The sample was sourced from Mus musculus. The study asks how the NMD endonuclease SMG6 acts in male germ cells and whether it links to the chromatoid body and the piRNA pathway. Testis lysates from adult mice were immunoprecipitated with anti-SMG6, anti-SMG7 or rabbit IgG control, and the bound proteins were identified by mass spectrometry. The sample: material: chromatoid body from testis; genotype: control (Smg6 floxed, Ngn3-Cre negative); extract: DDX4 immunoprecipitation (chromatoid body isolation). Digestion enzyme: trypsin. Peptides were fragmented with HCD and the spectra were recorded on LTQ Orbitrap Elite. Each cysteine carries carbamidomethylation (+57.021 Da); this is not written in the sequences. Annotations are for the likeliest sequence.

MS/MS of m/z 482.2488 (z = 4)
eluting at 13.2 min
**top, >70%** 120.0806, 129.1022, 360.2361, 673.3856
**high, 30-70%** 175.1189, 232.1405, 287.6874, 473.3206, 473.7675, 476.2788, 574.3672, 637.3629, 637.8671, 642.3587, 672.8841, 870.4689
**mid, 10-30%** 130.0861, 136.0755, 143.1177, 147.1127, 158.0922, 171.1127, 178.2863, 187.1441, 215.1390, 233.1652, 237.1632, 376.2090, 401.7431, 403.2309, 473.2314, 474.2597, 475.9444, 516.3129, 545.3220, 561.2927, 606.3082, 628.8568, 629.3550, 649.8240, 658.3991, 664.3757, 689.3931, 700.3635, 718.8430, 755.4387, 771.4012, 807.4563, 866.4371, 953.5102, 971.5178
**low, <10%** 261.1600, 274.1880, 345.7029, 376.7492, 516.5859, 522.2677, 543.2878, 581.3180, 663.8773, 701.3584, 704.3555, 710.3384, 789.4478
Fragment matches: [(147.1127, "y1"), (376.2090, "y6^2+"), (866.4371, "y7"), (718.8430, "y13^2+"), (522.2677, "y14^3+"), (261.1600, "b2"), (129.1022, "y1-18"), (130.0861, "y1-17"), (233.1652, "a2"), (120.0806, "Imm-F"), (136.0755, "Imm-Y")]
Possible sequences: {"FLTKGDNNAVDDRGLYK": "90%"}
Molecular formula: C84H132N24O28 | Share of listed intensity explained: 22% | Backbone bonds with an ion: 6 of 16 | Protein match: Signal peptidase complex catalytic subunit SEC11A (Sec11a, Q9R0P6) | Location: 111-127 | Species: Mus musculus | Observed mass: 1924.966 Da | Stretches of unproven order: F1-L2, G5-V10, D12-Y16
Likely co-fragmented peptide: VALRSDLDTLKGR, 3+, precursor 481.95. Ions: b2 171.1127, y1 175.1189, y2 232.1405, y3 360.2361, y4 473.3206, y5 574.3672, b6 642.3587, y6 689.3931, b7 755.4387, b8 870.4689, b9 971.5178